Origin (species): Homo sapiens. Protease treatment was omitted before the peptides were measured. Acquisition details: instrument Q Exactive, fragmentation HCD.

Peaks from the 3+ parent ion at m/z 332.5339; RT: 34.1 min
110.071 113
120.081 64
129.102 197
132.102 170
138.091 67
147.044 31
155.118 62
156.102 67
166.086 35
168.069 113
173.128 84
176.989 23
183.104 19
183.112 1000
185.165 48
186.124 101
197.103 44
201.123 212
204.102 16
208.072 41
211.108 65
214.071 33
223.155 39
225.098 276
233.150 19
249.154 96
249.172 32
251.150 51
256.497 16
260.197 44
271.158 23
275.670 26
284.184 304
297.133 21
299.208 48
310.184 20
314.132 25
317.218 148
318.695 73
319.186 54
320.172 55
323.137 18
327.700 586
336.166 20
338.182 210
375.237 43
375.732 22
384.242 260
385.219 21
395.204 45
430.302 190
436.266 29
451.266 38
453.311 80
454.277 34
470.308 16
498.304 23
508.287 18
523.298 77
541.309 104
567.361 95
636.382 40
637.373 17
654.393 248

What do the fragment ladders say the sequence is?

The neutral mass calculated from the precursor m/z 332.5339 and charge 3+ is 994.580 Da.

y series, read from the C-terminus, starting from water plus a proton (19.018):
y1 132.102: +113.084 = L/I
y2 260.197: +128.095 = K
y3 317.218: +57.021 = G
y4 430.302: +113.084 = L/I
y5 567.361: +137.059 = H
y6 654.393: +87.032 = S
The last y ion falls 341.19 short of MH+, which corresponds to residues not identified by this step

Putting the steps together: [gap 341.19]SHLGKL. This is not a full sequence. L = Leu or Ile.

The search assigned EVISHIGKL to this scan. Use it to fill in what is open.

Gap 341.19 -> EVI (341.195)
Peptide mass: 994.581 Da (calculated).

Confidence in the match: near certain, 99%
Peak annotations: y6 2+ = 327.700, y5 2+ = 284.184, int SH = 225.098, y7 2+ = 384.242, y6 = 654.393, a2 = 201.123, int ISH = 338.182, y4 = 430.302, y1 = 132.102, y3 = 317.218, imm(H) = 110.071, int GK = 186.124, y5 = 567.361, y6-H2O 2+ = 318.695, b2-H2O = 211.108, int ISH-H2O = 320.172, y6-NH3 2+ = 319.186, int HI = 251.150, y3-H2O = 299.208, int SHIG = 395.204, int SH-CO = 197.103, y2 = 260.197, y7-H2O 2+ = 375.237, y6-H2O = 636.382, int HI-CO = 223.155, int ISHI = 451.266, int HIGK = 436.266, y5-NH3 2+ = 275.670, y7-NH3 2+ = 375.732, y7 3+ = 256.497